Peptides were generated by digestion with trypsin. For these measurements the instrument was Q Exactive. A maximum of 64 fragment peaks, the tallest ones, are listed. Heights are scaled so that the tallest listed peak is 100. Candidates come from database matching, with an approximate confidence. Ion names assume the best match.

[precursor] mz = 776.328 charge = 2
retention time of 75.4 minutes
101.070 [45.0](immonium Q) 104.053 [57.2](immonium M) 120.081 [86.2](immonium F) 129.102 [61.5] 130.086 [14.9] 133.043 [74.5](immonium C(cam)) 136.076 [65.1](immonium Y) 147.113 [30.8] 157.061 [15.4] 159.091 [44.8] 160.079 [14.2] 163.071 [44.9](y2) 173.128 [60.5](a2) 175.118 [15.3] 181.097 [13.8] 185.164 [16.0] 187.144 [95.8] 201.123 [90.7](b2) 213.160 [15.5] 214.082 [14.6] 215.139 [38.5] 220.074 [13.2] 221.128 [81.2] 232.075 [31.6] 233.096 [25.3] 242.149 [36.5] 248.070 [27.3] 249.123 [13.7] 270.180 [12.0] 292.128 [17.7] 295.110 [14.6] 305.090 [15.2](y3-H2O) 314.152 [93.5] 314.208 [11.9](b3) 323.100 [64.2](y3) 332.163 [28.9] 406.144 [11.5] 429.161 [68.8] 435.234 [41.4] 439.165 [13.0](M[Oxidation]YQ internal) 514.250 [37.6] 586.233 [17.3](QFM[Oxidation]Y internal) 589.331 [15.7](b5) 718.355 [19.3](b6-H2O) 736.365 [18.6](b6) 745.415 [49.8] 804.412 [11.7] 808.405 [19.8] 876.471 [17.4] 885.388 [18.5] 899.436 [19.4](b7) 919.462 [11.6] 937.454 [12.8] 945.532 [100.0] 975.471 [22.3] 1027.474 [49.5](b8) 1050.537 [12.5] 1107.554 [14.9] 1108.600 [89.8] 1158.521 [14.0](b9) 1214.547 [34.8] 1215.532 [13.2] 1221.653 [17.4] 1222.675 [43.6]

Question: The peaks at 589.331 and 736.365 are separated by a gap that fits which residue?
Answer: The interval measures 147.034 and matches methionine (M) with oxidation, residue mass 147.035.

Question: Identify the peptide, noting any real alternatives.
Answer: TVIQFM[Oxidation]YQMAC[Carbamidomethyl]SG
Estimated probability: 0.90
Runners-up: none found

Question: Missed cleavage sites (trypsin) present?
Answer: The peptide contains none.